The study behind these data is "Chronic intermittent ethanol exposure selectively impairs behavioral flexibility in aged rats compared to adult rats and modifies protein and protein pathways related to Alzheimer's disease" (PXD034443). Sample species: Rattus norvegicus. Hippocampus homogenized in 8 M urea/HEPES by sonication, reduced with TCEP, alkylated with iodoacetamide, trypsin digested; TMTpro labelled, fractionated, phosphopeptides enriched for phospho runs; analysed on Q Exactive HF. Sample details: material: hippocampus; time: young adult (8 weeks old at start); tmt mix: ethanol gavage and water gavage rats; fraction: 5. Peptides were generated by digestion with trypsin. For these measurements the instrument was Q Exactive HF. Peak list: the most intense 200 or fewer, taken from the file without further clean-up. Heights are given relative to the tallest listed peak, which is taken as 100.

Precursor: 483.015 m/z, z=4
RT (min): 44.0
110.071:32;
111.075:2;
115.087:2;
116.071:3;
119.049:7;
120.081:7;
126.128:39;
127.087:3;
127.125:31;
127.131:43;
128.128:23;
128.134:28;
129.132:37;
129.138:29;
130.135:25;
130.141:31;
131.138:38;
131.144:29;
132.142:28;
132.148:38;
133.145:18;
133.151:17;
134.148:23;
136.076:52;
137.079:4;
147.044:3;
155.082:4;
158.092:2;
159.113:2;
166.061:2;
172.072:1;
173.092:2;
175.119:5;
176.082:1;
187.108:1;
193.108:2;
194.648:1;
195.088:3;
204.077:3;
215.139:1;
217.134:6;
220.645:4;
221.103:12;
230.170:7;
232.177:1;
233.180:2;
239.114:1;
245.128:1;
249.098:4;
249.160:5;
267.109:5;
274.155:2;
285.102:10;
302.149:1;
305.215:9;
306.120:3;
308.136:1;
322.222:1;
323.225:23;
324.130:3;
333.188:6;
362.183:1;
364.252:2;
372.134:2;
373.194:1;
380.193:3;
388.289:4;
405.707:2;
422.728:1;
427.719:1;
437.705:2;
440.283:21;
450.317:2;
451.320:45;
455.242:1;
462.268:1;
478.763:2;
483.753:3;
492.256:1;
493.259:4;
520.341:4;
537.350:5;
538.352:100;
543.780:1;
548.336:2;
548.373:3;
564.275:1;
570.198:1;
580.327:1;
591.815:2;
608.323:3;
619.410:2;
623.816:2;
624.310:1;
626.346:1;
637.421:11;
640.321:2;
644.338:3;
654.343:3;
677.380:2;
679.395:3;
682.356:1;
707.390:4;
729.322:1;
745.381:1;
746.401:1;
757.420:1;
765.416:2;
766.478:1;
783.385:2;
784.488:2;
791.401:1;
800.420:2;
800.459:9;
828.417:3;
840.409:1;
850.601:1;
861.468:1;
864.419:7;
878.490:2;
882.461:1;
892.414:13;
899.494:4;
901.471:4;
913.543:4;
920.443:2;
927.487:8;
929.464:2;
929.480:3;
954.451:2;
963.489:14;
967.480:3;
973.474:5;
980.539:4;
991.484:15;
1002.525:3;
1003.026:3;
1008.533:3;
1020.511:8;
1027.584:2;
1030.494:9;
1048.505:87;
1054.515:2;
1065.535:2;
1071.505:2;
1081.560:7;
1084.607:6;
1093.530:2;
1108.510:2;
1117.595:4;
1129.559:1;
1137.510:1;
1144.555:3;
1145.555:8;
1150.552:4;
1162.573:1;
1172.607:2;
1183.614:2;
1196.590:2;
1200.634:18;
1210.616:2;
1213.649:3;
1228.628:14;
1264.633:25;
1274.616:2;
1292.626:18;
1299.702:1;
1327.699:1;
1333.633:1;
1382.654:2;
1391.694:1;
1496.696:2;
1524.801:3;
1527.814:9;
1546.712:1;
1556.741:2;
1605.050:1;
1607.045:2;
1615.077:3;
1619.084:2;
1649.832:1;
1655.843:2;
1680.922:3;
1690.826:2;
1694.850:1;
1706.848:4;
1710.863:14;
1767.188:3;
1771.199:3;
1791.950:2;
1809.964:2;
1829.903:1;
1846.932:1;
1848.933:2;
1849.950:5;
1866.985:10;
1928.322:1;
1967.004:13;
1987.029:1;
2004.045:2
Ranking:
- [+304.2071]-M[+15.9949]HSSEVGPFVSK[+304.2071], probability 0.98
Molecular formula: C73[13C]14H139N17[15N]4O25S
Bond coverage: 7 of 11
Source protein: Methylglutaconyl-CoA hydratase, mitochondrial (Auh, F1LU71)
Taxon: Rattus norvegicus
Order taken from the database: M1-E5
Ions assigned: 110.071 imm. H, 111.075 imm. H M+1, 120.081 imm. F, 126.128 reporter ion, 127.087 int GP-CO, 127.125 reporter ion, 127.131 reporter ion, 128.128 reporter ion, 128.134 reporter ion, 129.132 reporter ion, 129.138 reporter ion, 130.135 reporter ion, 130.141 reporter ion, 131.138 reporter ion, 131.144 reporter ion, 132.142 reporter ion, 132.148 reporter ion, 133.145 reporter ion, 133.151 reporter ion, 134.148 reporter ion, 155.082 int GP, 159.113 int VS-CO, 187.108 int VS, 217.134 int PF-CO, 245.128 int PF, 302.149 int GPF, 305.215 intact tag, 437.705 b5-H2O 2+, 451.320 y1, 478.763 precursor-NH3 4+, 520.341 y2-H2O, 538.352 y2, 564.275 b8-H2O 2+, 619.410 y3-H2O, 637.421 y3, 766.478 y4-H2O, 784.488 y4, 828.417 b5-CH4SO, 864.419 a5, 892.414 b5, 927.487 b6-CH4SO, 963.489 a6, 973.474 b6-H2O, 991.484 b6, 1020.511 a7, 1030.494 b7-H2O, 1048.505 b7, 1081.560 b8-CH4SO, 1145.555 b8, 1228.628 b9-CH4SO, 1264.633 a9, 1274.616 b9-H2O, 1292.626 b9, 1327.699 b10-CH4SO, 1391.694 b10